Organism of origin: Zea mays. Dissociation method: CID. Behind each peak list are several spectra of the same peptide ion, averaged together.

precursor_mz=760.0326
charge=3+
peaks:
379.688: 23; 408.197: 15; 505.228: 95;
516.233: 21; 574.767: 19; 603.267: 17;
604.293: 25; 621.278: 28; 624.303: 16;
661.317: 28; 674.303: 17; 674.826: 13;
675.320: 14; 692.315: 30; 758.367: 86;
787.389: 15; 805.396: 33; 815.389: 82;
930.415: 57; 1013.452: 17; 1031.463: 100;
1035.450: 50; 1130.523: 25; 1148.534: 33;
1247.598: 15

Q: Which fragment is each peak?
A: 379.688 y8++, 408.197 y9++, 505.228 y5, 516.233 y11++, 603.267 b6-H2O, 604.293 y6, 621.278 b6, 661.317 y7, 674.303 b7-H2O, 692.315 b7, 758.367 y8, 787.389 b8-H2O, 805.396 b8, 815.389 y9, 930.415 y10, 1013.452 y11-H2O, 1031.463 y11, 1035.450 b10, 1130.523 y12, 1148.534 b11, 1247.598 b12

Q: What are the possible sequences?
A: TFGDTVAIDDLVTDGPGVGADSR (0.99)

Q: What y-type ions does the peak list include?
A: y5, y6, y7, y8, y9, y10, y11 and y12.

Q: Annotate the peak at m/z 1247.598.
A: The m/z 1247.598 peak is b12, meaning the first 12 residues (TFGDTVAIDDLV), charge 1+.

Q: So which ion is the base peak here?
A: The peak at m/z 1031.463 comes from y11, that is, the last 11 residues (TDGPGVGADSR), charge 1+.